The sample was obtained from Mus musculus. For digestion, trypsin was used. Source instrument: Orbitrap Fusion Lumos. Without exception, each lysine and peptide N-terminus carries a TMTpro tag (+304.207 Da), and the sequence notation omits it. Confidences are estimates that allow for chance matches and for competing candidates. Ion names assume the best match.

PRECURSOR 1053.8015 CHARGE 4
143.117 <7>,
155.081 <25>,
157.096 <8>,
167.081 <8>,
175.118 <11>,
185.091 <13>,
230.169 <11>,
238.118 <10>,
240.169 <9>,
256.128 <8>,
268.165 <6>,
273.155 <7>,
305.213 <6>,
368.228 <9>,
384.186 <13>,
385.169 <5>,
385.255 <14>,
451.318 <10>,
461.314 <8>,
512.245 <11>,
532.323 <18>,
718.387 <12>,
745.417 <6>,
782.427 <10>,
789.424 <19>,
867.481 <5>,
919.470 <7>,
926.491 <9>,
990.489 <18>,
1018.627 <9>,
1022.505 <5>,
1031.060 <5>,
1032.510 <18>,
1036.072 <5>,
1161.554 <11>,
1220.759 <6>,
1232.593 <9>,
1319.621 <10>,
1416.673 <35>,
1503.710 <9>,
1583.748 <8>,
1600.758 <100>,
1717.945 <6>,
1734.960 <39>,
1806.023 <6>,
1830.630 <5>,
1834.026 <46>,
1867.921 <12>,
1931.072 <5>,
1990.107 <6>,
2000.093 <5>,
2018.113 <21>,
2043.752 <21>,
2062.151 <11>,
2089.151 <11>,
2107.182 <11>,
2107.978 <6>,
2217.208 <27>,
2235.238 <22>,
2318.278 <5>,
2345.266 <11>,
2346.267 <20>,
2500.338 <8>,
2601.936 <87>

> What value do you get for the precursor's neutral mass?
The m/z less the proton mass (1.00728), all multiplied by 4, is 4211.177 Da.

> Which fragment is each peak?
155.081,int PG
157.096,int PS-CO
167.081,int PS-H2O
175.118,y1
185.091,int PS
238.118,int PSA-H2O
256.128,int PSA
268.165,int PGI
305.213,intact tag
368.228,y3-NH3
384.186,int PSAQ
385.169,int PSAE
385.255,y3
461.314,b1
512.245,int PSAQQ
532.323,y4
718.387,y6
782.427,b17^3
789.424,y7
1032.510,y9
1036.072,b15-H2O^2
1161.554,y10
1220.759,b5
1232.593,y11
1319.621,y12
1416.673,y13
1503.710,y14
1600.758,y15
1717.945,b11-NH3
1734.960,b11
1806.023,a12
1834.026,b12
1867.921,y18
1931.072,b13
1990.107,a14
2000.093,b14-H2O
2018.113,b14
2089.151,b15
2217.208,b16
2345.266,b17
2346.267,b17 M+1

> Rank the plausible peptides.
1. RPETKPGSTGDVPSAQQPGIPSPSAENEAGEFPLR 99%

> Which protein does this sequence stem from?
Raftlin (Rftn1, Q6A0D4), residues 220 to 254.

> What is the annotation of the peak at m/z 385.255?
m/z 385.255 is identified as y3, representing the last 3 residues (PLR), charge 1+.

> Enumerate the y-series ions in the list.
y1, y3, y4, y6, y7, y9, y10, y11, y12, y13, y14, y15 and y18.